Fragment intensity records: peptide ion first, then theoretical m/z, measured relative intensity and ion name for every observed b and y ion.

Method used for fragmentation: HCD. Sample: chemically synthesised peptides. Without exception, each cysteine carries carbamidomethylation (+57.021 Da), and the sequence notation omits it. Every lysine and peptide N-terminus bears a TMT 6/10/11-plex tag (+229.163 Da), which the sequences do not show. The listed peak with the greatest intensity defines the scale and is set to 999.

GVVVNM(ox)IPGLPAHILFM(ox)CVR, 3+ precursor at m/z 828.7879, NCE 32
175.12	113	y1
274.19	19	y2
287.19	38	b1
386.26	151	b2
434.22	57	y3
485.33	509	b3
546.28	264	y8++
581.25	57	y4
581.80	38	y9++
584.40	528	b4
630.32	679	y10++
686.87	75	y11++
698.44	942	b5
728.32	170	y5
763.90	679	y13++
765.94	170	b13++
820.44	57	y14++
822.48	94	b14++
841.41	339	y6
845.48	999	b6
879.02	57	b15++
954.49	188	y7
958.56	697	b7
1091.55	75	y8
1099.59	19	y19++
1112.63	75	b9
1162.59	38	y9
1225.72	132	b10
1259.64	396	y10
1429.74	19	y12
1526.80	188	y13

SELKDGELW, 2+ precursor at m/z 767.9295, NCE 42
205.10	130	y1
317.20	350	b1
318.18	30	y2
446.24	999	b2
458.80	100	b4++
516.31	709	b5++
544.82	200	b6++
559.33	440	b3
609.34	629	b7++
665.88	60	b8++
976.53	80	y6
1088.64	20	b6
1089.61	60	y7
1217.68	30	b7
1218.66	40	y8

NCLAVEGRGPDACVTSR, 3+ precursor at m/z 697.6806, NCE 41
175.12	629	y1
262.15	140	y2
344.21	290	b1
347.17	20	y6++
363.20	160	y3
453.21	50	y8++
462.27	120	y4
481.72	10	y9++
504.24	639	b2
559.77	20	y10++
565.30	140	b8++
588.28	320	y11++
593.81	20	b9++
617.33	519	b3
622.30	130	y5
642.34	10	b10++
652.80	30	y12++
688.36	909	b4
693.33	999	y6
699.85	629	b11++
735.37	130	b12++
737.86	60	y14++
787.43	320	b5
794.40	50	y15++
808.36	130	y7
815.39	210	b13++
864.92	30	b14++
874.41	60	y16++
905.41	160	y8
915.45	30	b15++
916.48	190	b6
958.96	60	b16++
962.44	340	y9
973.50	70	b7

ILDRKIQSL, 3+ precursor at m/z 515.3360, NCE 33
132.10	135	y1
219.13	258	y2
343.25	123	b1
347.19	67	y3
364.24	90	b4++
456.34	112	b2
487.32	999	y6++
544.83	45	y7++
571.37	427	b3
599.41	79	b6++
601.38	168	y8++
663.44	22	b7++
817.53	34	y5

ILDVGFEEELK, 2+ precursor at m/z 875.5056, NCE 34
343.25	659	b1
376.28	470	y1
456.34	290	b2
489.36	290	y2
571.37	999	b3
618.40	150	y3
670.43	220	b4
727.46	110	b5
747.45	130	y4
874.52	80	b6
876.49	110	y5
1003.57	80	b7
1023.56	70	y6
1080.58	240	y7
1132.61	60	b8
1179.65	260	y8
1261.65	100	b9
1294.67	120	y9
1374.74	50	b10
1407.76	140	y10

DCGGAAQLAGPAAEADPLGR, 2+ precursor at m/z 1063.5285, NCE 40
175.12	100	y1
232.14	30	y2
345.20	110	b1
442.28	999	y4
505.23	50	b2
562.25	40	b3
619.27	90	b4
628.34	30	y6
690.31	150	b5
761.34	130	b6
889.40	270	b7
996.51	20	y10
1002.49	100	b8
1053.53	30	y11
1073.52	70	b9
1124.57	40	y12
1130.55	50	b10
1237.65	30	y13
1298.64	10	b12
1781.83	20	b17

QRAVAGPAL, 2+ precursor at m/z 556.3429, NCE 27
132.10	30	y1
300.19	220	y3
342.72	90	b4++
357.21	150	y4
378.24	150	b5++
406.75	130	b6++
428.25	90	y5
455.28	200	b7++
490.80	999	b8++
684.44	70	b4
754.46	40	y8
755.47	140	b5
812.49	90	b6